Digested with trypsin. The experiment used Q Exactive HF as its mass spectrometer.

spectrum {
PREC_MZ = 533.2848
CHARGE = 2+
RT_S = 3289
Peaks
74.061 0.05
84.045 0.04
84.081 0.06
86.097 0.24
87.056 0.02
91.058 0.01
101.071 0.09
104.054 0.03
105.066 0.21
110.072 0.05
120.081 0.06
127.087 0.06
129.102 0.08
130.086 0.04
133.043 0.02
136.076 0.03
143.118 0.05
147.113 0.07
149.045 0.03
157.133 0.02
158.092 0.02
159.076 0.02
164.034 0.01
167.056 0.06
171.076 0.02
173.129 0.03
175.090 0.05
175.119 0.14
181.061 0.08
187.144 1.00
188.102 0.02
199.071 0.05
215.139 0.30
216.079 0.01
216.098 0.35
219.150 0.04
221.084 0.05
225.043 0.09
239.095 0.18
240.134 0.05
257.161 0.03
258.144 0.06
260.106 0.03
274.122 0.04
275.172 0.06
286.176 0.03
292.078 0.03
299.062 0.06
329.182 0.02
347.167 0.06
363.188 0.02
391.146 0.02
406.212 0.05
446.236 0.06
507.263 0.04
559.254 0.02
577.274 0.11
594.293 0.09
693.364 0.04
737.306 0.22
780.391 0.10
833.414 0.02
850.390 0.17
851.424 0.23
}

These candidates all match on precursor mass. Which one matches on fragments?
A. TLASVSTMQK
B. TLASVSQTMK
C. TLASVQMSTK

A.

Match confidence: 99%
Interpreted peaks: 187.144: a(2); 215.139: b(2); 86.097: Imm-L/I; 851.424: y(8); 780.391: y(7); 101.071: Imm-Q; 594.293: y(5); 129.102: y(1)-H2O; 147.113: y(1); 258.144: y(2)-NH3; 84.081: Imm-K-NH3; 275.172: y(2); 74.061: a(1); 406.212: y(3); 84.045: Imm-Q-NH3; 507.263: y(4); 693.364: y(6); 130.086: y(1)-NH3; 257.161: y(2)-H2O; 104.054: Imm-M; 286.176: b(3); 260.106: internal MQ; 159.076: internal AS; 833.414: y(8)-H2O
Likely interfering peptide: SQIC(+57.02)MVGDR/2 at m/z 533.24, with 175.119: y(1); 216.098: b(2); 329.182: b(3); 347.167: y(3); 446.236: y(4); 577.274: y(5); 737.306: y(6); 850.390: y(7)